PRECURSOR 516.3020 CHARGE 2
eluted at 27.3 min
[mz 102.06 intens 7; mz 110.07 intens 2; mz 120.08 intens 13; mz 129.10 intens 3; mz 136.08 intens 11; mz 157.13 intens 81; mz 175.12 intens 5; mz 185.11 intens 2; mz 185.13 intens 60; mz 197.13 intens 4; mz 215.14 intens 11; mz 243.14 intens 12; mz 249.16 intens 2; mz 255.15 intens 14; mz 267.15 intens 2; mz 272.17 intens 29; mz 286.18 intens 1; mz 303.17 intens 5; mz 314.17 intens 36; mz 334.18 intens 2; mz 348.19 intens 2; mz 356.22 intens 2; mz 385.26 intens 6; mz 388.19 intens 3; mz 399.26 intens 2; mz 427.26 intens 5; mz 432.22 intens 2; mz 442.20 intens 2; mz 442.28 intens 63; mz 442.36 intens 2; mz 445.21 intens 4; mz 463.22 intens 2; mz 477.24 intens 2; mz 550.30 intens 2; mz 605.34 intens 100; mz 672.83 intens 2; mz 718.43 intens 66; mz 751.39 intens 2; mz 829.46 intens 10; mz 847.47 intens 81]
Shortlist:
  ALELYGIPR - 99%
PTMs: none; Elemental formula: C48H78N12O13; From protein: fructose-bisphosphate aldolase (DEACI_0562, A0A8S0WYF7); Order taken from the database: A1-L2
Interpreted peaks: 175.12 y1, 272.17 y2, 385.26 y3, 442.28 y4, 605.34 y5, 303.17 y5(2+), 718.43 y6, 847.47 y7, 185.13 b2, 314.17 b3, 427.26 b4, 255.15 y2-17, 829.46 y7-18, 157.13 a2, 286.18 a3, 399.26 a4, 215.14 internal LE-28, 243.14 internal LE, 334.18 internal LYG, 356.22 internal LEL, 463.22 internal ELYG, 102.06 imm. E, 136.08 imm. Y

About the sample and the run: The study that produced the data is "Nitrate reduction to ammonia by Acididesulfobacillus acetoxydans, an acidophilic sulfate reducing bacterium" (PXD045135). organism=Acididesulfobacillus acetoxydans. Recorded for this sample: strain: DSM 29876; material: cells; medium: anoxic basal medium with glycerol and yeast extract; time: mid-exponential phase; treatment: nitrate as electron acceptor (20 mM nitrate). Enzymatic digestion was performed using trypsin. Mass spectrometer Orbitrap Exploris 480, fragmentation HCD.